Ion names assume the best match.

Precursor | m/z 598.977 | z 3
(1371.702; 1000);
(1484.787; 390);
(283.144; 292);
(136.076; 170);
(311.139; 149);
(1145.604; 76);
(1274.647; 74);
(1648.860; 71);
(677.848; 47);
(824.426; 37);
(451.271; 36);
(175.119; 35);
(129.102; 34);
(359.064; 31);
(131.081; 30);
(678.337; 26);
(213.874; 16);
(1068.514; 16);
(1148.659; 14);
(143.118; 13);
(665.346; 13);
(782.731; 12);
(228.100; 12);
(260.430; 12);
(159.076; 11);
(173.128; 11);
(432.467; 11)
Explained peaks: 175.119 [y1 +R], 1145.604 [y8], 1274.647 [y9 +E], 1371.702 [y10 +P], 1484.787 [y11 +L], 824.426 [y12++ +Y], 311.139 [b2 +FY], 283.144 [a2], 136.076 [imm. Y]
Leading candidate: FYLPEED[+57.0215]RWITLR
Confidence: 20%
Other contenders: FYLPEE[+57.0215]DRWITLR (confidence 15%)
Measured neutral mass: 1793.909 Da

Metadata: Material from Flavobacterium johnsoniae was analysed. Sample details: strain: CJ1827 (streptomycin-resistant derivative of ATCC 17061); material: cell lysate; medium: Casitone Yeast Extract (CYE); extract: anti-GFP co-immunoprecipitation after DSSO cross-linking. Digestion was done with trypsin. MS/MS acquired on Q Exactive Plus. Multiply charged fragments may be listed at their singly charged m/z, since the data were charge-deconvoluted.